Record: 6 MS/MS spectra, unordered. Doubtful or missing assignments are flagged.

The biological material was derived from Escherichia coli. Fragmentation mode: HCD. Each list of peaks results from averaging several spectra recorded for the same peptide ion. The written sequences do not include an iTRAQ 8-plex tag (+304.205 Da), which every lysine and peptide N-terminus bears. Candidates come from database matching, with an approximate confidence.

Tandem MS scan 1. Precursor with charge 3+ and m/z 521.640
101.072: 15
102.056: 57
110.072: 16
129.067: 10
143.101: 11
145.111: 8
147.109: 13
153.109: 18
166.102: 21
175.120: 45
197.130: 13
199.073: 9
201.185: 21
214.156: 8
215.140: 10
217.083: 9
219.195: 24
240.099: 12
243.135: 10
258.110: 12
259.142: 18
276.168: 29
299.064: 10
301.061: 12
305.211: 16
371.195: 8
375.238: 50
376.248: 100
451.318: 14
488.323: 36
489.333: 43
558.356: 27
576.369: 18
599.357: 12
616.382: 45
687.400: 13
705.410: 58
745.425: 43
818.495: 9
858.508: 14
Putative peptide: ALSELEQIVTR
Confidence in the match: firm, 99%
Could also be: none in contention
Intensity explained: 78%; From protein: Exodeoxyribonuclease 7 small subunit (xseB, P0A8G9); Order taken from the database: none
Fragment assignments: 101.072 imm Q, 102.056 imm E, 175.120 y1, 199.073 int. SE-H2O, 215.140 int. EL-CO, 217.083 int. SE, 240.099 int. EQ-H2O, 243.135 int. EL, 258.110 int. EQ, 259.142 y2-NH3, 276.168 y2, 305.211 cleaved tag, 371.195 int. LEQ, 375.238 y3, 376.248 b1, 488.323 y4, 489.333 b2, 558.356 b3-H2O, 576.369 b3, 599.357 y5-NH3, 616.382 y5, 687.400 b4-H2O, 705.410 b4, 745.425 y6, 818.495 b5, 858.508 y7

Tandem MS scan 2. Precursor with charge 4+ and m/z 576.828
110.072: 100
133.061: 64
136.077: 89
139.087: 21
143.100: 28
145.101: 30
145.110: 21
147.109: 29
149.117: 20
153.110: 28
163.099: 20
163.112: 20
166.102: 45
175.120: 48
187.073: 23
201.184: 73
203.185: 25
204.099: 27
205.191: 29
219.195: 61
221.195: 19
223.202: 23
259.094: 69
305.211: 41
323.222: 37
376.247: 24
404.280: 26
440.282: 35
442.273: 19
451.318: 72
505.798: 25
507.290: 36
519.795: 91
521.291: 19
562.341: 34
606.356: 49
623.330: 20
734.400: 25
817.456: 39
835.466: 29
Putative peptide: HHQTYVTN(+0.98)LNNLIK
Confidence in the match: speculative, 25%
Could also be: HHQTYVTNLN(+0.98)NLIK, speculative, 20%; HHQTYVTNLNN(+0.98)LIK, speculative, 15%; anything else, tentative, 40%
Too few site-determining ions to place the modification firmly.
Fragment assignments (first sequence): 110.072 imm H, 136.077 imm Y, 305.211 cleaved tag, 442.273 b1, 451.318 y1

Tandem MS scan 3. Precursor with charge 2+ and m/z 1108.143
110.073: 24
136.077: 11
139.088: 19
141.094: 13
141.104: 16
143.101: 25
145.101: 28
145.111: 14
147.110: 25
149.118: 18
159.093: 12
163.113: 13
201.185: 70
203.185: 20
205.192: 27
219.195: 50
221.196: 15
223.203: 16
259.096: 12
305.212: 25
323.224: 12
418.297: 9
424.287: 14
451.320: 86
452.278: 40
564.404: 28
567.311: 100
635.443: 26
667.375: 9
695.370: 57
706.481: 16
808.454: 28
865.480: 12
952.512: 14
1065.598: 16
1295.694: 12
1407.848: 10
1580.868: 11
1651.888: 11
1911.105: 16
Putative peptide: FN(+0.98)QIGSLTETLAAIK
Confidence in the match: firm, 99%
Could also be: none in contention
Intensity explained: 53%; From protein: Enolase (eno, P0A6P9); Order taken from the database: T8-E9, T10-L11
Fragment assignments: 305.212 cleaved tag, 424.287 a1, 451.320 y1, 452.278 b1, 564.404 y2, 567.311 b2, 635.443 y3, 667.375 a3, 695.370 b3, 706.481 y4, 808.454 b4, 865.480 b5, 952.512 b6, 1065.598 b7, 1295.694 b9, 1407.848 y11, 1580.868 b12, 1651.888 b13

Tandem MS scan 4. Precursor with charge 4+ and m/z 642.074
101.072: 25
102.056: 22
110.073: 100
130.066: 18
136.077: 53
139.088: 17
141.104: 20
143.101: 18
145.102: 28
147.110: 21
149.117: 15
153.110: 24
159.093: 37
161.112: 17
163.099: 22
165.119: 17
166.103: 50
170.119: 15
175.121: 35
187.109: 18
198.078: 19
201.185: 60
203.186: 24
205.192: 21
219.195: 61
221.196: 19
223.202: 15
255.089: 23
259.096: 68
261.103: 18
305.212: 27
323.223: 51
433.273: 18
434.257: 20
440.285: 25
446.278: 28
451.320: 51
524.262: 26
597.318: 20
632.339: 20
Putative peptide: FAHSN(+0.98)GQLN(+0.98)DTLTEVADGTLR
Confidence in the match: tentative, 60%
Could also be: anything else, tentative, 40%
Fragment assignments: 101.072 imm Q, 102.056 imm E, 110.073 imm H, 175.121 y1, 305.212 cleaved tag, 446.278 y4, 524.262 b7²⁺, 632.339 y6

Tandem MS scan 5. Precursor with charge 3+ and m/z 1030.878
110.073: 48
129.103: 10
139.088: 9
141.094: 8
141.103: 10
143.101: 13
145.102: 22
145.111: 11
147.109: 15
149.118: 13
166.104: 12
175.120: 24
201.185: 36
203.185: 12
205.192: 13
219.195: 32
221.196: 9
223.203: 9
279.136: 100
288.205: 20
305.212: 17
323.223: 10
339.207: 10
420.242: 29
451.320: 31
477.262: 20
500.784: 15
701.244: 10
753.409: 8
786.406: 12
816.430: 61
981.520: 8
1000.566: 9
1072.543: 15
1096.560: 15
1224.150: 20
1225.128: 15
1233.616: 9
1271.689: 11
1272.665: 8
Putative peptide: GDLYIDDHHTVEDTGLALGEALK
Confidence in the match: good, 90%
Could also be: none in contention
Intensity explained: 21%; From protein: Histidine biosynthesis bifunctional protein HisB (hisB, P06987); Order taken from the database: G1-D2, L3-Y4, I5-D6, H9-L22
Fragment assignments: 110.073 imm H, 305.212 cleaved tag, 451.320 y1, 477.262 b2, 753.409 b4, 981.520 b6, 1096.560 b7, 1233.616 b8

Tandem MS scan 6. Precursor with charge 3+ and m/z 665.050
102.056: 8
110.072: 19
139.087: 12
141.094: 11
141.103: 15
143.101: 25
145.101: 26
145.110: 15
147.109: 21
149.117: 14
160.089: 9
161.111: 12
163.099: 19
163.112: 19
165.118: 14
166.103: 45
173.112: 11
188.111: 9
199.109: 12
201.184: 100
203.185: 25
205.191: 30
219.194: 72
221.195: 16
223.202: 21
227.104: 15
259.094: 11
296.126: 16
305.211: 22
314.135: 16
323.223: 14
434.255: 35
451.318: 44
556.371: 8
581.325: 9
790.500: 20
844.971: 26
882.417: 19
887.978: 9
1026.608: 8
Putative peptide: EFGEDVEKK
Confidence in the match: good, 90%
Could also be: none in contention
Intensity explained: 17%; From protein: Ubiquinone biosynthesis accessory factor UbiK (ubiK, Q46868); Order taken from the database: G3-D5, V6-K8
Fragment assignments: 102.056 imm E, 305.211 cleaved tag, 434.255 b1, 451.318 y1, 556.371 y4²⁺, 581.325 b2, 882.417 b5